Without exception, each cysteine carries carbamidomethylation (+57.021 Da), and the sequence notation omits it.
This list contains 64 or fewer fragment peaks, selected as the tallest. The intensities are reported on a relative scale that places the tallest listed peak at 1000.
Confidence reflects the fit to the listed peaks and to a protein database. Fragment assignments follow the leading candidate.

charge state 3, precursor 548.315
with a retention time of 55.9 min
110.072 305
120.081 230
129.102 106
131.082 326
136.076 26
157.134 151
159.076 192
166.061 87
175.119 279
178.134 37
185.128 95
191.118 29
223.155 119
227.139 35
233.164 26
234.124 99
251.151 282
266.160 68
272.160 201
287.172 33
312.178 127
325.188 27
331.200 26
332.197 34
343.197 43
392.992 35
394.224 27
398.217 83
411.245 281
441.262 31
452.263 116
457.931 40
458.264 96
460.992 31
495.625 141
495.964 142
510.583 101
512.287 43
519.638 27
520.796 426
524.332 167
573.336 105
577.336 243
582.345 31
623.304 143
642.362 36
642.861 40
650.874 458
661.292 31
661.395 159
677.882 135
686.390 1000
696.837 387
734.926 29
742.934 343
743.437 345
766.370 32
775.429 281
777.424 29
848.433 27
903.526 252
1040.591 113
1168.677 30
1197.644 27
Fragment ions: y1 (175.119); y2 (312.178); y3 (411.245); y4 (524.332); y5 (661.395); y5^2 (331.200); y6 (775.429); y7 (903.526); y7^2 (452.263); y8 (1040.591); y8^2 (520.796); y9^2 (577.336); y10^2 (650.874); y11^2 (686.390); y11^3 (457.931); y12^2 (742.934); y12^3 (495.625); b2 (159.076); b3 (272.160); b4 (343.197); y3-NH3 (394.224); y8-NH3^2 (512.287); y10-NH3^2 (642.362); y11-NH3^2 (677.882); b4-H2O (325.188); a2 (131.082); int. AI-CO (157.134); int. AI (185.128); int. LH-CO (223.155); int. LH (251.151); int. HK (266.160); int. IAF (332.197); int. FLH (398.217); H immonium (110.072); F immonium (120.081); y12^3 iso1 (495.964); y10-NH3^2 iso1 (642.861); y12^2 iso1 (743.437)
Possible identities:
  SAIAFLHKNHIVHR | almost certain
Modified residues: none; Chemical formula: C75H119N25O17; Monoisotopic mass: 1641.9216 Da; Backbone bonds with an ion: 12 of 13; Organism: Homo sapiens

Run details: The sample originates from Homo sapiens. Precursor fragmentation: HCD.